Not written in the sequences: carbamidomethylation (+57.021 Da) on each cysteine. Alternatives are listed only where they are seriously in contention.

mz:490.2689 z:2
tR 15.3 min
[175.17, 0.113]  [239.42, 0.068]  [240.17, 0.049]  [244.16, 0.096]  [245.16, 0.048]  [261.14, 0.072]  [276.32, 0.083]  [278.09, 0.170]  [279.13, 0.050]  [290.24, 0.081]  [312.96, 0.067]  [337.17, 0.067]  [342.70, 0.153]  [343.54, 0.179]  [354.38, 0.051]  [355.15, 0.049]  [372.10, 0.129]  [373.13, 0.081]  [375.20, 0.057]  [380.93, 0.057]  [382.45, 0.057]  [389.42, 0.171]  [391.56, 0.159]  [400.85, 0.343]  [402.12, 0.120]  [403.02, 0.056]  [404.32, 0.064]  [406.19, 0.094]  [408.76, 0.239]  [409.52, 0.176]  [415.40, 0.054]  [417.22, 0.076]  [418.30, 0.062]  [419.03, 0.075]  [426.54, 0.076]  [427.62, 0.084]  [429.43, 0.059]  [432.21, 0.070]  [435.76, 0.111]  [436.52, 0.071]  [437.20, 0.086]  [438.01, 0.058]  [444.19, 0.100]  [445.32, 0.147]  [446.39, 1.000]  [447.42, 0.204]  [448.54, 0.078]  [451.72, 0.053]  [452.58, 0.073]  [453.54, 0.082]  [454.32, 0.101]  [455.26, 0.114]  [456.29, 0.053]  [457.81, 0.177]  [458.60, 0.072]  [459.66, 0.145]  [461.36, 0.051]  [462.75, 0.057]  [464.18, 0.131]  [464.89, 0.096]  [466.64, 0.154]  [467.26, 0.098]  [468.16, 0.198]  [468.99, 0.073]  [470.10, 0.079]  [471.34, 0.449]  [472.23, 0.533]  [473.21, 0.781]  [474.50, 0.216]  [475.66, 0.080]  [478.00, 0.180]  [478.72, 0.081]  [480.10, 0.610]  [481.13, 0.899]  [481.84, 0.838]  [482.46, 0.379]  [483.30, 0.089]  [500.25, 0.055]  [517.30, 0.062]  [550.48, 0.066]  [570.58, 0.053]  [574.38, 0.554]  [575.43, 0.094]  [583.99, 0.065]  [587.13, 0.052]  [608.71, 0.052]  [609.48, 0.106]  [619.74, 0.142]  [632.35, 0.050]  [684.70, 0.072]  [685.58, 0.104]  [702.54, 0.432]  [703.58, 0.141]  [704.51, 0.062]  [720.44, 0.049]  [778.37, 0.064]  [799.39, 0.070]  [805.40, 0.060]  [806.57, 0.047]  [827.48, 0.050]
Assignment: YNQKGLTR
Confidence: 99%
Modifications: none
Precursor mass error: -1.5 ppm
Cleavages seen: 6 of 7
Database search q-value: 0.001
Protein match: 1-phosphatidylinositol 4,5-bisphosphate phosphodiesterase gamma-2 (Plcg2, Q8CIH5)
Taxon: Mus musculus
Order not shown by the fragments: Y1-N2
Annotation: 175.17 = y1, 261.14 = b2-17, 276.32 = y2, 278.09 = b2, 389.42 = y3, 406.19 = b3, 446.39 = y4, 447.42 = y4 M+1, 481.13 = prec-18^2, 517.30 = b4-17, 574.38 = y5, 575.43 = y5 M+1, 702.54 = y6, 703.58 = y6 M+1, 805.40 = b7

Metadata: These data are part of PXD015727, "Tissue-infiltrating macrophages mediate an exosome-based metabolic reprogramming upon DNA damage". Derived from Mus musculus. Sample details: run type: fraction series; material: bone marrow-derived macrophage conditioned medium; medium: serum-free medium; time: 24 hours culture; extract: SDS-PAGE gel slices, in-gel trypsin digest. The protein sample was treated with trypsin for digestion. MS instrument: LTQ Orbitrap. Low-resolution MS/MS; allow 0.5 m/z on fragment masses.